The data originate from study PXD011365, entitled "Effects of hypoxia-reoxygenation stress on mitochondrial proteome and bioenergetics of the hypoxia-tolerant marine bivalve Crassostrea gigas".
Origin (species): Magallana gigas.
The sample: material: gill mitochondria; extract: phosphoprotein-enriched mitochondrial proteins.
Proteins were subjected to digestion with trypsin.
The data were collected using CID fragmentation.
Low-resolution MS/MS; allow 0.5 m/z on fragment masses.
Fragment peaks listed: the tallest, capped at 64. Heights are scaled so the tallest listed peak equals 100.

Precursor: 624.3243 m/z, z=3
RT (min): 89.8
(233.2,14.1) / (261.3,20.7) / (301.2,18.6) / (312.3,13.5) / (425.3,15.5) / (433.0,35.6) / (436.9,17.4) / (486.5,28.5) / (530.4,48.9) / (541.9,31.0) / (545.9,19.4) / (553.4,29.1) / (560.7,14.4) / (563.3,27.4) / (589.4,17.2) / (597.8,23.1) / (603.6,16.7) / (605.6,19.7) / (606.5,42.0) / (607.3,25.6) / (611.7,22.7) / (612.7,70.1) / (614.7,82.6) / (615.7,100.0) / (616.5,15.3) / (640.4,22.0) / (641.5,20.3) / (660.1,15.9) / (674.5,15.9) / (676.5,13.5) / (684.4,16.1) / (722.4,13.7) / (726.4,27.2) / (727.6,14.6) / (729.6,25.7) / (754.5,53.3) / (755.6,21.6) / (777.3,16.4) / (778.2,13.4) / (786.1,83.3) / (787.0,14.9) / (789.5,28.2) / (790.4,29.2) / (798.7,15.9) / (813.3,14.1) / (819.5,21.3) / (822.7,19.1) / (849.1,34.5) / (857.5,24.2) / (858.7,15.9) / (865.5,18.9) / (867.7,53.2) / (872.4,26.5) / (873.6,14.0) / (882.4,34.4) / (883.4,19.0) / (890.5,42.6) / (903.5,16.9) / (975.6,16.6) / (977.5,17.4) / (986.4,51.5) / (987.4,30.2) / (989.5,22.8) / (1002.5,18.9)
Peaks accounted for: 786.1 y14²⁺, 754.5 y7, 867.7 y15²⁺, 890.5 b7, 849.1 b15²⁺, 882.4 y8, 541.9 y10²⁺, 553.4 y5, 789.5 b6, 872.4 b7-H2O, 729.6 y13²⁺, 989.5 b8, 640.4 y6, 755.6 y7 13C, 883.4 y8 13C, 301.2 b2, 660.1 b11²⁺, 674.5 b5, 425.3 y3, 873.6 b7-H2O 13C, 312.3 y2
Proposed sequence: HYLFLDTVQNSGALHR
Chance of being right: 0.99
PTMs: none | Elemental formula: C84H127N25O24 | Calculated monoisotopic mass: 1869.9486 Da | Share of listed intensity explained: 36% | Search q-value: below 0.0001 | Protein's organism: Magallana gigas